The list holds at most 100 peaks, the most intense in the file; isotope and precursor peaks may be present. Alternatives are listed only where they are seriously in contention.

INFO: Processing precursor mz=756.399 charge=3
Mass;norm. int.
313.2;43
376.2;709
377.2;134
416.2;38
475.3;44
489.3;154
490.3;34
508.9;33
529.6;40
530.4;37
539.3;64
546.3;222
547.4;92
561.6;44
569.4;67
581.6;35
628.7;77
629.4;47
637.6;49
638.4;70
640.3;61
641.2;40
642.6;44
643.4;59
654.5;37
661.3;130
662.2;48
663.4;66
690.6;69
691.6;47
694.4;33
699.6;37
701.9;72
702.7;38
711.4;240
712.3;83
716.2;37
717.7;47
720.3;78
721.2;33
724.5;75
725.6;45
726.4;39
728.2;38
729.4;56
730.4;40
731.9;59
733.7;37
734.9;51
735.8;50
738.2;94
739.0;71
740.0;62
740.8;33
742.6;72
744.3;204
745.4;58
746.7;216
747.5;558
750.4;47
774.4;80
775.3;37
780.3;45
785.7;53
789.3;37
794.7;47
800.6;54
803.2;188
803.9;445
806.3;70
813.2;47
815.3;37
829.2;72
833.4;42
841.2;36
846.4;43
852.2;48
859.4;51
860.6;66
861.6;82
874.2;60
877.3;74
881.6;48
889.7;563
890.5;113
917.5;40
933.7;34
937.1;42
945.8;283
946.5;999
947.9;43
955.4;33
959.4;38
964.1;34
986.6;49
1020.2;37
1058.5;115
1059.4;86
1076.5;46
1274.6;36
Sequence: (+229.16)-QLDDEEVSEFALDGLK(+229.16) picked at isotope +1, probability 0.80 / (+229.16)-Q(+0.98)LDDEEVSEFALDGLK(+229.16), probability 0.05
Either deamidation, or the instrument picked a heavier isotope.
Observed mass: 2266.175 Da (M+1 peak)
Fragment assignments under the best match:
y1: 376.2
b14 2+: 889.7
b12 2+: 803.9
b15 2+ or y15-H2O 2+: 945.8
b10 2+: 711.4
y3: 546.3
b11 2+: 746.7
y2: 489.3
y1 iso1: 377.2
y4: 661.3
b7: 1058.5
y3 iso1: 547.4
b7 iso1: 1059.4
y5: 774.4
y4-H2O: 643.4
y4 iso1: 662.2
b6: 959.4
y5 iso1: 775.3
b9: 1274.6
y2 iso1: 490.3

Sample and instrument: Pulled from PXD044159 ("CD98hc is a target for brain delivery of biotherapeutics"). Sample species: Homo sapiens. Proteolysis was carried out with trypsin. The mass spectrometer used was Orbitrap Fusion, with CID as the fragmentation method. Fragment m/z values are accurate only to about 0.5.